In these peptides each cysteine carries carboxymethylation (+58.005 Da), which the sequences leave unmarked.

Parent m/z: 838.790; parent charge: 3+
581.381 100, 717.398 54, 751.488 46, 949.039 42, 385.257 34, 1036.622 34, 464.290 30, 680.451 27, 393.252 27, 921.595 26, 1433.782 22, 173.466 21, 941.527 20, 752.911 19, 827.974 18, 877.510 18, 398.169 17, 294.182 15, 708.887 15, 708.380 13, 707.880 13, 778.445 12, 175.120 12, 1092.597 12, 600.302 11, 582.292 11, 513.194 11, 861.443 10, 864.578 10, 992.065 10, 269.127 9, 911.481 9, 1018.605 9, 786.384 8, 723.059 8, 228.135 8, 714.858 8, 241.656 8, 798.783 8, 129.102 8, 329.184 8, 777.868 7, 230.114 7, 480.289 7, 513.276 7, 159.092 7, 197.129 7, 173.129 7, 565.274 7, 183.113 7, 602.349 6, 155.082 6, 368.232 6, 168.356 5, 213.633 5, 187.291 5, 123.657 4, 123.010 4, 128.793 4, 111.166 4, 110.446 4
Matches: {"SLQTTSPPVVAPGNEN[Deamidated]GLAVPVPLR": "98%"}
Modifications: deamidation on N16
Chemical formula: C111H184N30O36
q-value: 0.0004
Protein: Serine/threonine-protein kinase 10 (STK10, O94804)
Location: 387-411
Organism: Homo sapiens
Measured neutral mass: 2513.348 Da
Labelled peaks:
int PG 155.082
a2 173.129
y1 175.120
b2-H2O 183.113
int PV 197.129
int QT 230.114
int PGN 269.127
int PPV 294.182
b3 329.184
y3-NH3 368.232
y3 385.257
int PPVV 393.252
int PGNE 398.169
int PPVVA 464.290
int PGNEN[Deamidated] 513.194
b5-H2O 513.276
y5 581.381
b6-H2O 600.302
y6 680.451
y14-NH3(2+) 708.887
y14(2+) 717.398
y7 751.488
y15(2+) 752.911
y8 864.578
b9 911.481
y9 921.595
y19(2+) 949.039
y10 1036.622
y14 1433.782

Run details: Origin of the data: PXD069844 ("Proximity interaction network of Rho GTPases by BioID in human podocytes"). Sample species: Homo sapiens. Protein digestion was performed with trypsin. The data come from Orbitrap Fusion.